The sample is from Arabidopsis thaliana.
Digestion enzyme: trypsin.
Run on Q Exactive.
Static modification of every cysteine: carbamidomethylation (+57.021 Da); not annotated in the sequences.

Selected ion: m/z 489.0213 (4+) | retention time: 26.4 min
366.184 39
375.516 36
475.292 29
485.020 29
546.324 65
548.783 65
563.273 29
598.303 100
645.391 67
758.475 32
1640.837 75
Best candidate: KLTAYHESGHAIVALNTK, fairly confident
Modifications: none
Molecular formula: C87H141N25O26
Theoretical neutral mass: 1952.0480 Da
Intensity explained: 58%
Stretches of unproven order: K1-H10, L15-K18
Interpreted peaks: 375.516 b_10³⁺ | 475.292 y_4 | 546.324 y_5 | 598.303 b_11²⁺ | 645.391 y_6 | 758.475 y_7